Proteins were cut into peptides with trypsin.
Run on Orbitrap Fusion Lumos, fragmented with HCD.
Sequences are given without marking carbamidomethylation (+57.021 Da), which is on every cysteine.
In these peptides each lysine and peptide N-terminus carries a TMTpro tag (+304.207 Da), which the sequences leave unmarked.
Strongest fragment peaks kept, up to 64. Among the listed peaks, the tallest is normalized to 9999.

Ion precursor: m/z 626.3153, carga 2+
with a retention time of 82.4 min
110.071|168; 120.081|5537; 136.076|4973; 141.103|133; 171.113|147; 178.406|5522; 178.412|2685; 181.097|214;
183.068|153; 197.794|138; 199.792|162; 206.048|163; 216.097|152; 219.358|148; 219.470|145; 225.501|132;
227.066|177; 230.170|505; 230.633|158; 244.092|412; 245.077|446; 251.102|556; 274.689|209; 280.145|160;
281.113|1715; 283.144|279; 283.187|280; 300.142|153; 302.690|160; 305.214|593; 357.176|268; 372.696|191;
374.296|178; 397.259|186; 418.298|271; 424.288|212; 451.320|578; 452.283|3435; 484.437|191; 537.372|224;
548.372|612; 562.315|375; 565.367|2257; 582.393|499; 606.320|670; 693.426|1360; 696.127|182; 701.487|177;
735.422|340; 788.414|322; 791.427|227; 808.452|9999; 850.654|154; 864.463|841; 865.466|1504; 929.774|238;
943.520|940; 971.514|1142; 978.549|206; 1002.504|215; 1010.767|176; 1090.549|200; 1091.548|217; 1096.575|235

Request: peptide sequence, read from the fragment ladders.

In neutral form, the 2+ precursor at m/z 626.3153 has a mass of 1250.616 Da.

b series, reading in from the N-terminus, initial value a proton (1.007):
b1 452.283: +451.276 = F with the terminal +304.21
b2 565.367: +113.084 = L/I
b3 693.426: +128.059 = Q
b4 808.452: +115.026 = D
b5 971.514: +163.062 = Y
Last b ion to MH+ minus water: 262.10 = possibly D + F, or M + M

That gives FLQDY{262.10}; these steps do not settle the rest. L = Leu or Ile.

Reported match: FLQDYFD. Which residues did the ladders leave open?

FD weighs 262.095, for the gap of 262.10.
Its calculated mass is 1250.614 Da, and the precursor gives 1250.616.

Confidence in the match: probable, 90%
Assignments: 281.113 y2, 452.283 b1, 565.367 b2, 693.426 b3, 808.452 b4, 971.514 b5, 791.427 b4-NH3, 424.288 a1, 537.372 a2, 943.520 a5, 216.097 int. QD-CO, 244.092 int. QD, 357.176 int. LQD, 120.081 immonium F, 136.076 immonium Y, 305.214 tag ion